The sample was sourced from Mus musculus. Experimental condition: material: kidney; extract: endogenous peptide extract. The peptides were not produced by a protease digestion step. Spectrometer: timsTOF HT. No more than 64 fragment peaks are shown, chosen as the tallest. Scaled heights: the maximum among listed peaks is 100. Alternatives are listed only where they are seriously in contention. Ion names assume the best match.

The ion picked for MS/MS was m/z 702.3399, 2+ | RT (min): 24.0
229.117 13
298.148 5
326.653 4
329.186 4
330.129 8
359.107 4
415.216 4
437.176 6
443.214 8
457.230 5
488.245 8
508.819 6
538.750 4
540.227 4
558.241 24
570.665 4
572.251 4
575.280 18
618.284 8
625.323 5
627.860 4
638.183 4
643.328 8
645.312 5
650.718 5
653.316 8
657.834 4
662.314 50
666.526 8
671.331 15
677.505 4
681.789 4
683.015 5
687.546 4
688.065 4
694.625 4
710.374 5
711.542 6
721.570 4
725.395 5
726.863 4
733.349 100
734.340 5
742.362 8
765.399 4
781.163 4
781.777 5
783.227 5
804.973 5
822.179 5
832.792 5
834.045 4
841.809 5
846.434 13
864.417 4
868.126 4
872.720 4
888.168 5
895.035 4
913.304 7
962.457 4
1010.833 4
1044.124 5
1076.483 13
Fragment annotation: y7 at 733.349; y6 at 662.314; b5 at 558.241; y5 at 575.280; b6 at 671.331; y8 at 846.434; y10 at 1076.483; b2 at 229.117; b4 at 443.214; y4 at 488.245; a6 at 643.328; b6-H2O at 653.316; int(DVD) at 330.129; b7 at 742.362; y10(2+) at 538.750; b5-H2O at 540.227; a4 at 415.216
Putative peptide: LDVDDIASSTDRP
ID confidence: near certain
Other contenders: n/a
Elemental formula: C57H94N16O25
Backbone bonds with an ion: 8 of 12
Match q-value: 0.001
Taxon: Mus musculus
Precursor neutral mass: 1402.665 Da
Order taken from the database: L1-D2, T10-P13